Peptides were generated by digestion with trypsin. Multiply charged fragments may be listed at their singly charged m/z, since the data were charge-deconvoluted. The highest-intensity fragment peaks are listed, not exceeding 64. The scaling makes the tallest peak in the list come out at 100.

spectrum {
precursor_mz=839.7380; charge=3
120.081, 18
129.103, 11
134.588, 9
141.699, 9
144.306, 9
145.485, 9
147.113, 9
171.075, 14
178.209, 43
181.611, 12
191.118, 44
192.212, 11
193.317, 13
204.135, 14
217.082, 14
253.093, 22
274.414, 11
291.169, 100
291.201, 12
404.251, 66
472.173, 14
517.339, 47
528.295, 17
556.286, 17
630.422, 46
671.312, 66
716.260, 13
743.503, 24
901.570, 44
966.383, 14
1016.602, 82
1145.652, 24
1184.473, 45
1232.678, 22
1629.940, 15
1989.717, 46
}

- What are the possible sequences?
  AFSLHDPEDGDTSEDGTIILLSGK, 0.99

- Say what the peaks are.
  147.113 -> y1 | 204.135 -> y2 | 291.169 -> y3 | 404.251 -> y4 | 517.339 -> y5 | 630.422 -> y6 | 743.503 -> y7 | 901.570 -> y9 | 1016.602 -> y10 | 1145.652 -> y11 | 1232.678 -> y12 | 556.286 -> b5 | 671.312 -> b6 | 1184.473 -> b11 | 129.103 -> y1-18 | 191.118 -> a2 | 528.295 -> a5 | 217.082 -> internal-DT | 253.093 -> internal-HD | 120.081 -> F immonium

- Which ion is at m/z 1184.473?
  It is b11 at m/z 1184.473: the first 11 residues (AFSLHDPEDGD), charge 1+.

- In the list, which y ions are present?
  y1, y2, y3, y4, y5, y6, y7, y9, y10, y11 and y12.